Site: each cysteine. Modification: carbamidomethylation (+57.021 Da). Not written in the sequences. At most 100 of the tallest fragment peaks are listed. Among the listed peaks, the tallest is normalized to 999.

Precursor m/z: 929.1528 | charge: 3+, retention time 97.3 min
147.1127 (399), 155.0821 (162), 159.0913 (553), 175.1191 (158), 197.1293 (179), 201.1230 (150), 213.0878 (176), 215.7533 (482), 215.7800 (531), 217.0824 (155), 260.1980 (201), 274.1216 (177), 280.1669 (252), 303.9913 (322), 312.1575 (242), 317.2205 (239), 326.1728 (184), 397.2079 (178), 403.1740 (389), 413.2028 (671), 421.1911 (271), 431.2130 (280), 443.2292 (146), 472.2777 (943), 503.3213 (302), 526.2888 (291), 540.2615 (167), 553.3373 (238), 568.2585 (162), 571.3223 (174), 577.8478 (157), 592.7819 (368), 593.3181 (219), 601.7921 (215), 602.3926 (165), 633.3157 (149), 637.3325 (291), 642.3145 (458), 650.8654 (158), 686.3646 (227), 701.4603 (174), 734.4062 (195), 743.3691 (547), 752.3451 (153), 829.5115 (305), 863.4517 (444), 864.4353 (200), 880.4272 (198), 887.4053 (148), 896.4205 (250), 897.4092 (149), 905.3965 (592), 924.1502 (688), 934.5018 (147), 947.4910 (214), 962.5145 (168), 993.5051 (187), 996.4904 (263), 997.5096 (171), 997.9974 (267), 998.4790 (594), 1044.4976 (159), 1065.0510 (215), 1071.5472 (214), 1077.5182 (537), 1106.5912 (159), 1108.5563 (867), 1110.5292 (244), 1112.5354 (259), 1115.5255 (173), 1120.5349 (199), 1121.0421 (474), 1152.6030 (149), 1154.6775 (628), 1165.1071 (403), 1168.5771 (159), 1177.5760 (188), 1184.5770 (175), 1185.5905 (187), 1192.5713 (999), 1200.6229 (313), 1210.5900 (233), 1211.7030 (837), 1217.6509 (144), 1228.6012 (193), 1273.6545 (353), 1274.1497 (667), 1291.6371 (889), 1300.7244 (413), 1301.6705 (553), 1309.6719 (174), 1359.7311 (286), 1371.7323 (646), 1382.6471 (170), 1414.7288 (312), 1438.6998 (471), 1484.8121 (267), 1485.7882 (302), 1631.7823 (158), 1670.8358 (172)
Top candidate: SDTQRDTTPLSVLCGPDIQVVSVGIK - 0.99
Elemental formula: C118H201N33O42S
Theoretical neutral mass: 2784.4328 Da
Matched intensity: 24%
Bonds covered: 15 of 25
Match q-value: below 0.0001
Protein's organism: Bos taurus
Precursor neutral mass: 2784.437 Da
Fragment matches: 147.1127 -> y(1), 260.1980 -> y(2), 317.2205 -> y(3), 326.1728 -> PDI internal, 503.3213 -> y(5), 577.8478 -> y(11)++, 592.7819 -> b(11)-H2O++, 601.7921 -> b(11)++, 602.3926 -> y(6), 642.3145 -> b(12)-H2O++, 686.3646 -> y(13)++, 701.4603 -> y(7), 734.4062 -> y(14)-NH3++, 829.5115 -> y(8), 905.3965 -> b(8), 1115.5255 -> b(10), 1154.6775 -> y(11), 1184.5770 -> b(11)-H2O, 1185.5905 -> b(22)++, 1211.7030 -> y(12), 1371.7323 -> y(13), 1414.7288 -> b(13), 1484.8121 -> y(14), 1631.7823 -> b(15)

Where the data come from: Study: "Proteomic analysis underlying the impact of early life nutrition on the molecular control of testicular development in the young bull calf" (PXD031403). In terms of species, the sample is from Bos taurus. The sample: material: testes parenchyma. Protein cleavage by trypsin. Acquisition: HCD on Q Exactive.